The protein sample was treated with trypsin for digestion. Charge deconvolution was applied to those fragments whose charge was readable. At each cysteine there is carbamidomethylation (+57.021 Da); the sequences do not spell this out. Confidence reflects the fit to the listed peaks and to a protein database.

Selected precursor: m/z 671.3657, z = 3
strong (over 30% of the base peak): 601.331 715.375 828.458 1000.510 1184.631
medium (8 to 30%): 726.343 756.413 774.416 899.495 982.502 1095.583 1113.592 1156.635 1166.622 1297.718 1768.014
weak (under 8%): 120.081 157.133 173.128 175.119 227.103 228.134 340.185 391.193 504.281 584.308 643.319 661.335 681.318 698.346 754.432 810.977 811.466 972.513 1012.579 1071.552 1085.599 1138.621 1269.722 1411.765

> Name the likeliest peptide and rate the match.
{"EDFLRIPELAINPLSER": "near certain, 99%"}

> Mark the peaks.
601.33	y5
1184.63	b10
715.38	y6
1000.51	b8
828.46	y7
1113.59	b9
982.50	b8-H2O
899.50	y8
1166.62	b10-H2O
1768.01	y15
1156.64	a10
774.42	b6
1095.58	b9-H2O
1297.72	b11
1269.72	a11
643.32	b5-H2O
504.28	y4
391.19	y3
227.10	int PE
1012.58	y9
698.35	y6-NH3
175.12	y1
1411.77	b12
661.34	b5
972.51	a8
228.13	int IN
584.31	y5-NH3
120.08	immonium F
340.19	int IPE
810.98	y14(2+)
754.43	y13(2+)
1085.60	a9